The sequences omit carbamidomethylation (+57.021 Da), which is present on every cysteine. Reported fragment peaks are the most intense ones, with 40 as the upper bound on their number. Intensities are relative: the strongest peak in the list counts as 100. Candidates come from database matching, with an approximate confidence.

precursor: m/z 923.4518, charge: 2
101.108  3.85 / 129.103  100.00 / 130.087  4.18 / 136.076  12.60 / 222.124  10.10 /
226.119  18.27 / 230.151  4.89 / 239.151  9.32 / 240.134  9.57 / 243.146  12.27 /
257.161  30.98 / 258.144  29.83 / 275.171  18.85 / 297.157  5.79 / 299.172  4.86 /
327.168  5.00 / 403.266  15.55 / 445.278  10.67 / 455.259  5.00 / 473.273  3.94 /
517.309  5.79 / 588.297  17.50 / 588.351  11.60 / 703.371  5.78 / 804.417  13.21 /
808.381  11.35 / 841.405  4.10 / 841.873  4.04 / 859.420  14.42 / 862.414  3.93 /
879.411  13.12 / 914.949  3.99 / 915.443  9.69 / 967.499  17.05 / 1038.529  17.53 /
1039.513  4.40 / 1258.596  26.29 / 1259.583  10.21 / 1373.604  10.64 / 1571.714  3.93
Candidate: KTGSVDGYAYTDANKQK, firm
Calculated mass: 1844.8905 Da
Mass error: -0.8 ppm
Bonds covered: 12 of 16
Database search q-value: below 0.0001
Protein: Cytochrome c (cyc-1, P00048)
Position in protein: 44-60
Measured neutral mass: 1844.889 Da
Labelled peaks: a1+ 101.108; y1-H2O+ 129.103; y1-NH3+ 130.087; imm(Y) 136.076; b2+ 230.151; internal NK 243.146; y2-H2O+ 257.161; y2-NH3+ 258.144; y2+ 275.171; y3+ 403.266; a5+ 445.278; b5-H2O+ 455.259; b5+ 473.273; y4+ 517.309; b6+ 588.297; y5+ 588.351; y6+ 703.371; y7+ 804.417; b8+ 808.381; b16-H2O++ 841.405; b16-NH3++ 841.873; y16++ 859.420; b9+ 879.411; prec-NH3++ 914.949; y8+ 967.499; y9+ 1038.529; y11+ 1258.596; b15+ 1571.714

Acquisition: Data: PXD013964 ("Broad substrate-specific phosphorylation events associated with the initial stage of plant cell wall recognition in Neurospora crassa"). Sample from Neurospora crassa. The study asks how Neurospora crassa changes protein phosphorylation in the first minutes after sensing plant cell wall-related sugars. Sucrose-grown wild-type mycelium was starved briefly, then shifted for 2 min to D-galacturonic acid plus L-rhamnose, D-glucose, D-xylose, cellobiose or glucomannodextrins, or kept for 1 h without carbon, with 4 biological replicates. Global proteome and IMAC-enriched phosphoproteome were measured label-free. Recorded for this sample: strain: FGSC 2489; genotype: wild type; medium: Vogel's salts, pre-grown on 2% sucrose; treatment: D-galacturonic acid + L-rhamnose; dose: 1 mM each; time: 2 minute. The proteins underwent trypsin digestion. The instrument used was Q Exactive.